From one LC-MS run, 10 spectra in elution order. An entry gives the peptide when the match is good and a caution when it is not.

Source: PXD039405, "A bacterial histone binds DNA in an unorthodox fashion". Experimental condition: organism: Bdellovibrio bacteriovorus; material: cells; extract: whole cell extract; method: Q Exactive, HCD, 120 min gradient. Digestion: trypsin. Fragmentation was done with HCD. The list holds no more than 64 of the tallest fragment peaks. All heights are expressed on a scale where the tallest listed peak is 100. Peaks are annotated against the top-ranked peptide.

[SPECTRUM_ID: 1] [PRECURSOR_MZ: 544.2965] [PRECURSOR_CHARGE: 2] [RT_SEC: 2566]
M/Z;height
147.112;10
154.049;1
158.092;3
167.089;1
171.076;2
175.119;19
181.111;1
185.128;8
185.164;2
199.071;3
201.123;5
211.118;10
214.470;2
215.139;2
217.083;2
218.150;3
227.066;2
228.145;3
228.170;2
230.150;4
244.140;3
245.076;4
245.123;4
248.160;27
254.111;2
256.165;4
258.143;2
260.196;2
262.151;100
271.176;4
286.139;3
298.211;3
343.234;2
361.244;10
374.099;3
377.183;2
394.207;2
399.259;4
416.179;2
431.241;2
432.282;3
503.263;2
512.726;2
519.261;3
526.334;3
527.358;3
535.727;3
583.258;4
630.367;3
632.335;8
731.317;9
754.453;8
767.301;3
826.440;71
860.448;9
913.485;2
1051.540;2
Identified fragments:
  158.092 y(1)-NH3
  175.119 y(1)
  185.128 int(AL)
  211.118 b(2)-NH3
  228.145 b(2)
  244.140 y(2)-H2O
  245.123 y(2)-NH3
  256.165 int(ALA)
  262.151 y(2)
  632.335 y(6)
  826.440 b(8)
  860.448 y(8)
Candidate: ARVEALAN[Deamidated]SR - 0.99
Modified residues: deamidation on N8 | Backbone bonds with an ion: 4 of 9 | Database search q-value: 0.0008

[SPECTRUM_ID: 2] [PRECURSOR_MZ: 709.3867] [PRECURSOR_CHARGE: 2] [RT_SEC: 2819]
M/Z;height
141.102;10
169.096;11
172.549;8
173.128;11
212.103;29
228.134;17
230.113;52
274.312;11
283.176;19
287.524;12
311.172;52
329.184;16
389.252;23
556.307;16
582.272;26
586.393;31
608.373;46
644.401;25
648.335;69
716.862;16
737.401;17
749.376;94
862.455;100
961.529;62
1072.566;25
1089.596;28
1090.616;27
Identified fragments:
  212.103 b(3)-H2O
  228.134 int(VQ)
  230.113 b(3)
  311.172 b(4)-H2O
  329.184 b(4)
  389.252 y(3)
  556.307 b(6)
  648.335 y(6)
  749.376 y(7)
  862.455 y(8)
  961.529 y(9)
  1072.566 y(10)-NH3
  1089.596 y(10)
Candidate: GATVQVITGSDK[Carbamidomethyl]GK - 0.70

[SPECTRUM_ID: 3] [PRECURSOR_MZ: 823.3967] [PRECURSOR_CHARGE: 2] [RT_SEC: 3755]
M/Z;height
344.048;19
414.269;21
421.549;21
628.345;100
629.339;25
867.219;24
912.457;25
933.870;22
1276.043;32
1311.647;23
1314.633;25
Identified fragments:
  628.345 y(5)
  912.457 y(7)
  1311.647 y(11)
Candidate: VSM[Oxidation]GVQDFHPEVQR at M+1 - 0.60

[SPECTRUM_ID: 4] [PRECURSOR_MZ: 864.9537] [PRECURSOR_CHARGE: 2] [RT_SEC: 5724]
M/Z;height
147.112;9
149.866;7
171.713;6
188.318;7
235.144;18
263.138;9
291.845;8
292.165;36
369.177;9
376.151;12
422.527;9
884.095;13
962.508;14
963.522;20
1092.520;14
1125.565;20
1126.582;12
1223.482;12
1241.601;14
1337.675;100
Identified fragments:
  147.112 y(1)
  235.144 a(2)
  263.138 b(2)
  292.165 int(YK)
  376.151 int(PDY)
  962.508 b(8)
  1125.565 y(9)
  1337.675 y(11)
Candidate: VYKPDYPVEFETIK at M+1 - 0.80

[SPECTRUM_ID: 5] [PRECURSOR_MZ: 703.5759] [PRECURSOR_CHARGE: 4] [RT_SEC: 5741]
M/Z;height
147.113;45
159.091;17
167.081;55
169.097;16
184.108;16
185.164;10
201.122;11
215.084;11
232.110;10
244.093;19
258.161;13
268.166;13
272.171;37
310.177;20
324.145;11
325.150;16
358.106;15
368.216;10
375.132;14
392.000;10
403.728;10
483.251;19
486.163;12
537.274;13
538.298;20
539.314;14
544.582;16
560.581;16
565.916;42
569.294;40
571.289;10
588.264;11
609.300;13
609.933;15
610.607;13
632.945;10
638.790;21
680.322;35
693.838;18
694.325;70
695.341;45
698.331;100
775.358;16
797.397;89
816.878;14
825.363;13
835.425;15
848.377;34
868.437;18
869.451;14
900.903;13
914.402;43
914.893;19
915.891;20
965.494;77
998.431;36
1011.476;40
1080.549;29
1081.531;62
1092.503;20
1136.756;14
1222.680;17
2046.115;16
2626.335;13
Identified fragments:
  147.113 y(1)
  159.091 immonium W
  169.097 int(PA)
  232.110 a(2)
  244.093 int(DQ)
  268.166 int(PAV)
  310.177 y(2)
  358.106 b(3)-NH3
  375.132 b(3)
  483.251 y(9)++
  486.163 b(4)-NH3
  569.294 y(5)
  680.322 y(6)-H2O
  698.331 y(6)
  797.397 y(7)
  848.377 b(13)-H2O++
  868.437 y(8)
  965.494 y(9)
  998.431 b(16)-NH3++
  1011.476 y(17)++
Candidate: QMDQWVELNRHEM[Oxidation]MPAVEASTYK at M+2 - 0.45; else QMDQWVELNRHEMM[Oxidation]PAVEASTYK at M+2 - 0.40
Too few site-determining ions to place the modification firmly.

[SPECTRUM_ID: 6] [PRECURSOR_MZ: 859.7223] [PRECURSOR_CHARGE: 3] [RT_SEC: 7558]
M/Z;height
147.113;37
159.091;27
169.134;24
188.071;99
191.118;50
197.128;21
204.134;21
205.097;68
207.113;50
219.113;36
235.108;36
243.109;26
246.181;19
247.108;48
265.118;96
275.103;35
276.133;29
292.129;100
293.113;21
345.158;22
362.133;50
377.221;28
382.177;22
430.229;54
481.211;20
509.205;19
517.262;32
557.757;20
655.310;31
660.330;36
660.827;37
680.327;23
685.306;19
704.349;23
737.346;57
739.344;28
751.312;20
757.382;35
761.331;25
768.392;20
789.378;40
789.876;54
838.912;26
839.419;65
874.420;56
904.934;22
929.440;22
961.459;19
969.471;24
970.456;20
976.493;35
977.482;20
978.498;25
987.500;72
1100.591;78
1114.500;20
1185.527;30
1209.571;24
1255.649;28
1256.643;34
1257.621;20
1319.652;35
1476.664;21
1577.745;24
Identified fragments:
  147.113 y(1)
  246.181 y(2)
  265.118 a(2)
  275.103 b(2)-H2O
  293.113 b(2)
  345.158 int(NMV)
  362.133 b(3)-H2O
  377.221 y(3)
  509.205 b(4)-H2O
  655.310 y(5)
  660.330 y(11)++
  660.827 y(11)++ isotope
  751.312 b(6)-H2O
  757.382 y(14)-CH4SO++
  768.392 y(6)
  789.378 y(14)++
  789.876 y(14)++ isotope
  838.912 y(15)++
  839.419 y(15)++ isotope
  961.459 y(17)++
  976.493 y(8)
  1255.649 y(11)-CH4SO
  1256.643 y(11)-CH4SO isotope
  1319.652 y(11)
  1577.745 y(14)
Candidate: EYSFQNMVGNSPVM[Oxidation]HAIYDMVK at M+1 - 0.65; else EYSFQ[Deamidated]NMVGNSPVM[Oxidation]HAIYDMVK - 0.15; else EYSFQN[Deamidated]MVGNSPVM[Oxidation]HAIYDMVK - 0.10
Either deamidation, or the instrument picked a heavier isotope.

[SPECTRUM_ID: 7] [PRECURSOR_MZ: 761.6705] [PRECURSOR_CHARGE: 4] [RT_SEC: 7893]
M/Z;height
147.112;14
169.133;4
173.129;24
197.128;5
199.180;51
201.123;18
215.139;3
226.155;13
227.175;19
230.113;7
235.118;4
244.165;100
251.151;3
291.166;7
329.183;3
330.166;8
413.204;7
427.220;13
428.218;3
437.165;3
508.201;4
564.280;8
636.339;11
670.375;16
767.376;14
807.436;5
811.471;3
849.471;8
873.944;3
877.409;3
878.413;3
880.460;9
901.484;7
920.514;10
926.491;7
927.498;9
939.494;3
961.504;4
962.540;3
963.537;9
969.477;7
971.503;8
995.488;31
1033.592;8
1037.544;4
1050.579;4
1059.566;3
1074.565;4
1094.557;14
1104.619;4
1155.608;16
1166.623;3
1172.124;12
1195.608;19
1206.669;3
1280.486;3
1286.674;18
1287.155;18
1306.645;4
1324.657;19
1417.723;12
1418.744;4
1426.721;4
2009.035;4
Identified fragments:
  147.112 y(1)
  199.180 a(2)
  226.155 y(2)-H2O
  227.175 b(2)
  244.165 y(2)
  330.166 int(TLD)
  413.204 int(LDPS)
  427.220 int(PTLD)
  670.375 y(6)
  807.436 y(7)
  920.514 y(8)
  1033.592 y(9)
  2009.035 b(18)
Candidate: LITQDEAILRLDPSSLDQLLHPTLDPK at M+2 - 0.90
Modified residues: none | Backbone bonds with an ion: 7 of 26 | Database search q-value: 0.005

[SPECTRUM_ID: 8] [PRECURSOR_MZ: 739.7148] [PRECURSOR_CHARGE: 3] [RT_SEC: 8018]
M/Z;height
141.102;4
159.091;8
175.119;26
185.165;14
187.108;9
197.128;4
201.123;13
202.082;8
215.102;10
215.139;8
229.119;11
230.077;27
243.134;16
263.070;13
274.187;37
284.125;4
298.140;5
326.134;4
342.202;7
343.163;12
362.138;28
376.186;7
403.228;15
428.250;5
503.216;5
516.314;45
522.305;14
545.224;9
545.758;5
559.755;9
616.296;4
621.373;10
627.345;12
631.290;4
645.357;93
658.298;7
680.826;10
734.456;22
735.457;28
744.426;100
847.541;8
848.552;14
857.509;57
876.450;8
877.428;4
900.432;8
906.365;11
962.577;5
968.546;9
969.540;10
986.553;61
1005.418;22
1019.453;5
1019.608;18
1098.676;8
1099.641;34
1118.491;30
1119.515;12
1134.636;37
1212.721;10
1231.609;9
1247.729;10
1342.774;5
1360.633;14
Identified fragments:
  175.119 y(1)
  187.108 a(2)
  201.123 int(VE-CO)
  215.102 b(2)
  215.139 int(EL-CO)
  229.119 int(VE)
  243.134 int(EL)
  263.070 int(DM[Oxidation])
  274.187 y(2)
  298.140 b(3)-CH4SO
  342.202 int(ELV)
  362.138 b(3)
  403.228 y(3)
  428.250 int(K[Carbamidomethyl]EL)
  503.216 b(8)++
  516.314 y(4)
  545.224 int(DDK[Carbamidomethyl]E)
  559.755 b(9)++
  616.296 b(10)++
  627.345 y(5)-H2O
  645.357 y(5)
  680.826 b(11)++
  744.426 y(6)
  857.509 y(7)
  968.546 y(8)-H2O
  986.553 y(8)
  1005.418 b(8)
  1099.641 y(9)
  1118.491 b(9)
  1212.721 y(10)
  1360.633 b(11)
Candidate: VDM[Oxidation]VDDK[Carbamidomethyl]ELLELVELEVR - 0.70

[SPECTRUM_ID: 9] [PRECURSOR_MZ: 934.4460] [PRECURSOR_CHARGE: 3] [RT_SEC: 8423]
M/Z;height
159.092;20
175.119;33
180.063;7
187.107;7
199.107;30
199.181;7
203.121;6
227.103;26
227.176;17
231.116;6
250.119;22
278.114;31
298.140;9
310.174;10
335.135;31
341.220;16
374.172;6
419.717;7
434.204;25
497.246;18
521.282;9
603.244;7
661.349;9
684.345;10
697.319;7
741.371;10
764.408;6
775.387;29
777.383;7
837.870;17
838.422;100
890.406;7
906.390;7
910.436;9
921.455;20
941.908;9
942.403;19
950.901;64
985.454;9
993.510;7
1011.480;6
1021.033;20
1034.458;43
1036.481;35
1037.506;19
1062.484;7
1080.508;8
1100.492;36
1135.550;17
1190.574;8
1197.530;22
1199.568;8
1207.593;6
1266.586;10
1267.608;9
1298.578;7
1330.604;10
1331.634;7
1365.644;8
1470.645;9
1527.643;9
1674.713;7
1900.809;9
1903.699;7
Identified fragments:
  175.119 y(1)
  199.181 a(2)
  227.176 b(2)
  278.114 int(GYG)
  341.220 b(3)
  419.717 y(8)++
  521.282 y(5)
  684.345 y(6)
  741.371 y(7)
  764.408 b(6)
  838.422 y(8)
  921.455 y(9)-CH4SO
  985.454 y(9)
  1100.492 y(10)
  1135.550 y(11)-CH4SO
  1190.574 b(10)-NH3
  1199.568 y(11)
  1207.593 b(10)
  1330.604 y(12)
Candidate: LLNFFELDQSYVMVDM[Oxidation]PGYGFAAR at M+2 - 0.99
Modified residues: oxidation on M16 | Backbone bonds with an ion: 13 of 23 | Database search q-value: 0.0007

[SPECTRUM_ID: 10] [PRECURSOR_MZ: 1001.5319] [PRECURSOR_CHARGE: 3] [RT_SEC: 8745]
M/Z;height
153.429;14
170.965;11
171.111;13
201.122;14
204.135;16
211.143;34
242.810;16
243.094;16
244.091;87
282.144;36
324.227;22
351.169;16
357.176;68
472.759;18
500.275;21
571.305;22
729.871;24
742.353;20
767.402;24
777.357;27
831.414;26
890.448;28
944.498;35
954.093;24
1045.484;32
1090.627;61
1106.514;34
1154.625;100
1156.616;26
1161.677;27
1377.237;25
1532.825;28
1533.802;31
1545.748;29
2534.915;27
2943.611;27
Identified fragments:
  201.122 b(2)
  204.135 y(2)
  324.227 int(PLI)
  351.169 y(3)
  472.759 y(8)++
  500.275 b(5)
  831.414 y(7)
  944.498 y(8)
  1154.625 y(10)
  1161.677 y(11)-CH4SO
Candidate: LSPTTPSYIVESDATIVAPLIFAYVM[Oxidation]GK at M+3 - 0.90
Modified residues: oxidation on M26 | Backbone bonds with an ion: 7 of 27 | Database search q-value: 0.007